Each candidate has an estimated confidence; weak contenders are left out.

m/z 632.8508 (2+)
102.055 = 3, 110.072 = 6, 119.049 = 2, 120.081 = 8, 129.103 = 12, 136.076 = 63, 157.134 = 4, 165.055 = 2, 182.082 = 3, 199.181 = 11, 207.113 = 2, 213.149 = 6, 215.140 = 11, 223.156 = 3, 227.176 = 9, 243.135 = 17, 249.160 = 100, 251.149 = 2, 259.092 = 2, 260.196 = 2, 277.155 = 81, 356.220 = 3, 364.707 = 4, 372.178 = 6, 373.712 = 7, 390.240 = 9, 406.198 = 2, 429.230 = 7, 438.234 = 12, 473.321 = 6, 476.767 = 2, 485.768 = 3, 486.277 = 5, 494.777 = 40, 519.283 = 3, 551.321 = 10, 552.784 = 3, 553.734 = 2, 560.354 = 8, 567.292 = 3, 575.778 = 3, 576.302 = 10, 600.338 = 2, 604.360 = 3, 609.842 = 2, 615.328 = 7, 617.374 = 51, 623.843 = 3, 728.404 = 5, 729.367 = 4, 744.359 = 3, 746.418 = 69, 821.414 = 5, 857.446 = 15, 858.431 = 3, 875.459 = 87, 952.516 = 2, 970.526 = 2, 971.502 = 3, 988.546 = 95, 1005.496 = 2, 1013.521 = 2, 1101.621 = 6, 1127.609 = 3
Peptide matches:
#1 YLLEEGSGRKL (confidence 99%)
Monoisotopic mass: 1263.6823 Da
Matched intensity: 87%
Bonds covered: 8 of 10
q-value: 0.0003
Protein: Histone-lysine N-methyltransferase ASH1L (ASH1L, Q9NR48)
Neutral mass: 1263.687 Da
Annotation: imm E (102.055); imm Y (136.076); internal-LL-CO (199.181); internal-LE-CO (215.140); internal-LL (227.176); internal-LE (243.135); a2 (249.160); internal-EE (259.092); y2 (260.196); b2 (277.155); internal-LLE (356.220); y7-H2O^2 (364.707); internal-LEE (372.178); y7^2 (373.712); b3 (390.240); y8-H2O^2 (429.230); y8^2 (438.234); y4 (473.321); y9-H2O^2 (485.768); y9^2 (494.777); b4 (519.283); y10^2 (551.321); y5 (560.354); y6 (617.374); precursor-H2O^2 (623.843); y7-H2O (728.404); y7 (746.418); y8-H2O (857.446); y8-NH3 (858.431); y8 (875.459); y9-H2O (970.526); y9 (988.546); b9 (1005.496); y10 (1101.621)

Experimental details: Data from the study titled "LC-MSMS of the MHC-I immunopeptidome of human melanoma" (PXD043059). Sampled organism(s): Homo sapiens. No protease step here; the peptides were measured undigested. What were the spectra measured on? orbitrap.